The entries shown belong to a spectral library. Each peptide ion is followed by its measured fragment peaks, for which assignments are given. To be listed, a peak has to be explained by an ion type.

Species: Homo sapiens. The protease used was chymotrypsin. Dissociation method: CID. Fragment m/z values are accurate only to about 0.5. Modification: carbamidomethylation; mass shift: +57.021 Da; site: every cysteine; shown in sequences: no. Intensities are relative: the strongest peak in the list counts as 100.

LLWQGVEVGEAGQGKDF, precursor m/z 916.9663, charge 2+
-----
651.2 = 25.3 y6
722.3 = 35.7 y7
804.0 = 100.0 y15++
834.5 = 99.8 b16++
851.5 = 34.9 y8
890.4 = 27.4 y9-H2O
907.8 = 53.9 precursor-H2O++
908.4 = 75.9 y9
1007.5 = 43.8 y10
1136.5 = 51.6 y11
1182.7 = 23.2 b11
1292.6 = 51.6 y13
1367.6 = 23.1 b13
-----
Confidence: very high, 99%

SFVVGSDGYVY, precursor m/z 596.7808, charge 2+
-----
182.1 = 17.8 y1
235.1 = 8.6 b2
281.2 = 9.2 y2
334.2 = 33.5 b3
405.3 = 5.6 a4
433.3 = 38.7 b4
434.3 = 5.8 b4 M+1
490.4 = 6.0 b5
577.3 = 25.1 b6
578.4 = 12.3 b6 M+1
588.0 = 63.8 precursor-H2O++
616.2 = 19.4 y5
692.2 = 6.7 b7
703.3 = 9.0 y6
760.3 = 74.8 y7
761.4 = 13.7 y7 M+1
859.4 = 46.5 y8
860.4 = 9.5 y8 M+1
912.4 = 25.2 b9
913.4 = 6.2 b9 M+1
993.5 = 9.0 b10-H2O
1011.4 = 100.0 b10
1012.4 = 25.7 b10 M+1
-----
Confidence: very high, 99%

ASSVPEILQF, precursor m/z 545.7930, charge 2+
-----
166.1 = 3.4 y1
228.1 = 3.7 b3-H2O
276.2 = 2.7 y2-H2O
294.2 = 4.2 y2
317.2 = 4.1 a4
327.2 = 30.6 b4-H2O
345.2 = 23.8 b4
407.2 = 44.8 y3
408.2 = 5.2 y3 M+1
520.3 = 9.3 y4
536.8 = 5.2 precursor-H2O++
571.3 = 7.7 b6
649.4 = 3.1 y5
666.3 = 12.3 b7-H2O
684.3 = 46.6 b7
685.3 = 9.8 b7 M+1
746.4 = 100.0 y6
747.4 = 23.9 y6 M+1
779.4 = 3.4 b8-H2O
797.4 = 6.5 b8
907.5 = 2.8 b9-H2O
925.5 = 14.9 b9
926.6 = 3.5 b9 M+1
-----
Confidence: very high, 99%

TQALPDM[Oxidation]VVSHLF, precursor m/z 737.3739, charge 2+
-----
301.2 = 20.9 b3
414.3 = 17.5 b4
598.4 = 9.7 b11++ or a6
655.0 = 20.7 b12++
687.0 = 10.2 y12++
728.3 = 32.6 precursor-H2O++
848.3 = 9.0 y7
1060.5 = 100.0 y9
1061.5 = 26.2 y9 M+1
1173.6 = 12.9 y10
1244.6 = 21.4 y11
-----
Confidence: very high, 99%